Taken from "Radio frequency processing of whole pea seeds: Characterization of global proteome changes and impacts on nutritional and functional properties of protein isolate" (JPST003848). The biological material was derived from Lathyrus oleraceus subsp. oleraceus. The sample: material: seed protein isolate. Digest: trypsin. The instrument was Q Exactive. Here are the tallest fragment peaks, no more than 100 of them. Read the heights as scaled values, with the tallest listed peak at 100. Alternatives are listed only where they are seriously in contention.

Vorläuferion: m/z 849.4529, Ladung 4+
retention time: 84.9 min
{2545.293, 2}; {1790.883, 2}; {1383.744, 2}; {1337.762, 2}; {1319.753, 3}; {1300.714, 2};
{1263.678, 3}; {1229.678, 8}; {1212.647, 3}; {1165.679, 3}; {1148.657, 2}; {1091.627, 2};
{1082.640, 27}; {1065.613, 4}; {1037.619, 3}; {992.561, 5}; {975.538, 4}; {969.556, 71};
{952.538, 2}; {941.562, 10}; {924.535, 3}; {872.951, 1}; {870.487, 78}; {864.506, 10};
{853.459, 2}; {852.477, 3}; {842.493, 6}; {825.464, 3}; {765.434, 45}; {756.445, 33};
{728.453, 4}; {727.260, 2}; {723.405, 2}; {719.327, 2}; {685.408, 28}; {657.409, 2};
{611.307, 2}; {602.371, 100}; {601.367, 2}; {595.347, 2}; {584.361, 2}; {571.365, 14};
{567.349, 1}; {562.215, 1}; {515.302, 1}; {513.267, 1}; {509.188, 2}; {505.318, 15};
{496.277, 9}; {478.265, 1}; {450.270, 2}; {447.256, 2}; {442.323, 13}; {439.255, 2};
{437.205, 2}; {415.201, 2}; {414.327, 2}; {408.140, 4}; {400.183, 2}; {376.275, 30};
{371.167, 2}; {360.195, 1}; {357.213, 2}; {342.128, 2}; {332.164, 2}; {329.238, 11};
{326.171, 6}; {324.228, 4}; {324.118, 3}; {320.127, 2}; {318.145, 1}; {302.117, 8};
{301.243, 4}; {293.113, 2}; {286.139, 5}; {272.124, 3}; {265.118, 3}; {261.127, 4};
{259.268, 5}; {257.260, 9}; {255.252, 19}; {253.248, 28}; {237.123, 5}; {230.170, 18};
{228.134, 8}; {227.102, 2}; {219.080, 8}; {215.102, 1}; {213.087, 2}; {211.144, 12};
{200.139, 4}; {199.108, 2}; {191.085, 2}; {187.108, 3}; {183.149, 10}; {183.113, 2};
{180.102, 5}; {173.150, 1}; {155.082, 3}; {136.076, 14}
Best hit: (+229.16)-VIENANVIM(+15.99)ATYEDPLLGDVQVYPEK(+229.16) (confidence 0.99)
Elemental formula: C147[13C]8H246N32[15N]2O48S
Calculated mass: 3393.7784 Da
Precursor mass error: +1.2 ppm
Intensity explained: 85%
Bond coverage: 18 of 25
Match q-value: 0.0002
Neutral mass: 3393.782 Da
Peak labels:
136.08	imm. Y
183.15	internal PL-CO
187.11	internal DV-CO
191.09	internal M(+15.99)A-CO
199.11	internal PE-CO
200.14	internal VQ-CO
211.14	internal PL
213.09	internal DP
215.10	internal DV
219.08	internal M(+15.99)A
227.10	internal PE
228.13	internal VQ
230.17	cleaved tag
237.12	internal TY-CO
261.13	internal IM(+15.99)
265.12	internal TY
272.12	internal GDV
286.14	internal LGD
293.11	internal YE
301.24	a1
302.12	internal M(+15.99)AT-H2O
320.13	internal M(+15.99)AT
324.12	internal EDP-H2O
324.23	internal PLL
326.17	internal DPL
329.24	b1
332.16	internal IM(+15.99)A
342.13	internal EDP
360.20	internal VIM(+15.99)
376.28	y1
400.18	internal GDVQ
408.14	internal YED
414.33	a2
439.26	internal DPLL
442.32	b2
496.28	internal PLLGD
505.32	y2
509.19	internal TYED
571.37	b3
584.36	y3-H2O
595.35	internal PLLGDV
602.37	y3
657.41	a4
685.41	b4
728.45	a5
756.45	b5
765.43	y4
842.49	a6
852.48	b6-H2O
853.46	b6-NH3
864.51	y5
870.49	b6
941.56	a7
952.54	b7-NH3
969.56	b7
975.54	y6-NH3
992.56	y6
1065.61	b8-NH3
1082.64	b8
1091.63	y7
1165.68	b9-CH4SO
1212.65	b9-NH3
1229.68	b9
1263.68	y9
1300.71	b10
1337.76	b11-CH4SO
1383.74	b11-H2O
1790.88	b14-H2O